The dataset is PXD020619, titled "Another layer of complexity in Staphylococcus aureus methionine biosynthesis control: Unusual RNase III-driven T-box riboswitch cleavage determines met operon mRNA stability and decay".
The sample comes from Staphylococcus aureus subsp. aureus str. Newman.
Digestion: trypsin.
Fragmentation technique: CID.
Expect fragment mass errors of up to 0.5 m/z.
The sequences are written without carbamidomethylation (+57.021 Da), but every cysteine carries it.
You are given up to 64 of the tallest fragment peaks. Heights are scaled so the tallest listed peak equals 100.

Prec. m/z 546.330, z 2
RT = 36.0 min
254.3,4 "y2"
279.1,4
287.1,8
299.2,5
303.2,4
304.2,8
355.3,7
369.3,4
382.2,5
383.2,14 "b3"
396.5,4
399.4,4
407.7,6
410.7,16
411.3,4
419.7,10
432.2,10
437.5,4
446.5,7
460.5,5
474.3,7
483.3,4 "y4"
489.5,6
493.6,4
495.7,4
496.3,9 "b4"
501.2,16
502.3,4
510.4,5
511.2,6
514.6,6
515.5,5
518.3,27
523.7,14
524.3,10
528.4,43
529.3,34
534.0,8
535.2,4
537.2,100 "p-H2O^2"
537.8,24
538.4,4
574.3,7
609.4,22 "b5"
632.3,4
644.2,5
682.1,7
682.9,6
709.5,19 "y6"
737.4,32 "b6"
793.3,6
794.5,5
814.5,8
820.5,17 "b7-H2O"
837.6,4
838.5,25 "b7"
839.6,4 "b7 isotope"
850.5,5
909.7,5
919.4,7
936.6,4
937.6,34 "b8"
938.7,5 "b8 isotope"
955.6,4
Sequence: R(+10.01)TDLIQTVK(+8.01)
Probability correct: 99%
Mods: a heavy SILAC label on R1 and a heavy SILAC label on K9
Elemental formula: C34[13C]12H84N8[15N]6O15
Calculated mass: 1090.6465 Da
Explained intensity: 41%
Bonds covered: 6 of 8
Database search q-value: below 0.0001
Protein match: Uncharacterized protein (NWMN_1215, A0A0H3K8C2)
Taxon: Staphylococcus aureus
Observed mass: 1090.645 Da
Order taken from the database: R1-D3